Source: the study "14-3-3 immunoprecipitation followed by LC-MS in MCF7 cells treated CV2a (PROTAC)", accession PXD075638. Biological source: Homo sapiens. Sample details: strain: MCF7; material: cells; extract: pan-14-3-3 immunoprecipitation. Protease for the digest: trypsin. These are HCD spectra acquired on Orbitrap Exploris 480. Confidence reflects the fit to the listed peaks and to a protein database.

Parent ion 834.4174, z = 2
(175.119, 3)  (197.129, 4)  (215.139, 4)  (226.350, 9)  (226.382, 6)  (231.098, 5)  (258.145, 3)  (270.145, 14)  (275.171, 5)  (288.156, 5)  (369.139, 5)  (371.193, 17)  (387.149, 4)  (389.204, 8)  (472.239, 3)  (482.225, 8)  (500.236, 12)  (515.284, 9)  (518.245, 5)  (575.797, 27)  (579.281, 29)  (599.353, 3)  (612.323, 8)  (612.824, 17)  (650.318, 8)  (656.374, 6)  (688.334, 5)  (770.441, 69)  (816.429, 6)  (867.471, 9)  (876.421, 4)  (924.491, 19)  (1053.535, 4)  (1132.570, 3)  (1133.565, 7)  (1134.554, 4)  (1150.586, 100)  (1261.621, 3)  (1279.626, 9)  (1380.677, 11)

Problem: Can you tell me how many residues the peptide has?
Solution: It contains 16 residues.

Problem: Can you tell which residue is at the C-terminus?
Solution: Lysine (K).

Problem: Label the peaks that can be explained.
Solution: {"275.171": "y2", "599.353": "y5", "656.374": "y6", "867.471": "y8", "924.491": "y9", "1053.535": "y10", "1150.586": "y11", "575.797": "y11^2", "1279.626": "y12", "1380.677": "y13", "288.156": "b3", "389.204": "b4", "518.245": "b5", "258.145": "y2-NH3", "1132.570": "y11-H2O", "1133.565": "y11-NH3", "1261.621": "y12-H2O", "270.145": "b3-H2O", "371.193": "b4-H2O", "500.236": "b5-H2O", "197.129": "int(IT-H2O)", "215.139": "int(IT)", "231.098": "int(TE)"}

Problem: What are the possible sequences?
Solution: SSITEPEGPNGPNIQK (99%)